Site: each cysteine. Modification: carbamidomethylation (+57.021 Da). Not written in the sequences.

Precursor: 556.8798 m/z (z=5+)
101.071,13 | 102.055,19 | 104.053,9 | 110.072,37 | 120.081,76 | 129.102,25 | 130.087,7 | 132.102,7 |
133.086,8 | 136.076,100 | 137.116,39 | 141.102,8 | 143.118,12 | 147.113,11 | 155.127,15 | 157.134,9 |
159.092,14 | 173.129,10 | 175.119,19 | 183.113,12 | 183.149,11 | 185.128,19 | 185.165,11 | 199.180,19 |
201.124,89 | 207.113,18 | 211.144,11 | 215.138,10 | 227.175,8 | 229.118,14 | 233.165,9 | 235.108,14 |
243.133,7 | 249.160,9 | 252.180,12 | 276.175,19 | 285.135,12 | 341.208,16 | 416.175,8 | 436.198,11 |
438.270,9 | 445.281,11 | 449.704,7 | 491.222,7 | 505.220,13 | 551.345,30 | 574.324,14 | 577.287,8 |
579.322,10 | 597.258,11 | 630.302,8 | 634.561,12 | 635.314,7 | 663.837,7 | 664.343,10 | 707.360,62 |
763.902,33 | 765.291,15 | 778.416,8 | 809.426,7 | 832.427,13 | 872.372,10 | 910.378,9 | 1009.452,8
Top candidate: DLQSSDRLSN[Deamidated]HISSLFREDQIYR (prob. 40%) / DLQSSDRLSNHISSLFREDQIYR selected as M+1 (prob. 25%) / DLQ[Deamidated]SSDRLSNHISSLFREDQIYR (prob. 25%)
Protein match: Glucose-6-phosphate 1-dehydrogenase (G6PD, P11413)
Protein positions: 176-198
Protein's organism: Homo sapiens
Measured neutral mass: 2779.363 Da
Marked peaks for the first candidate: imm Q = 101.071, imm E = 102.055, imm H = 110.072, imm F = 120.081, imm Y = 136.076, y1 = 175.119, a2 = 201.124, b2 = 229.118, y4 = 579.322, y10^2 = 663.837, y10^2+i = 664.343, y11^2 = 707.360, y12^2 = 763.902, y13^2 = 832.427

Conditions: The specimen is from Homo sapiens. Sample details: material: breast tumour tissue (FFPE) spiked with super-SILAC mix. The digestion used trypsin. MS2 fragmentation method: HCD.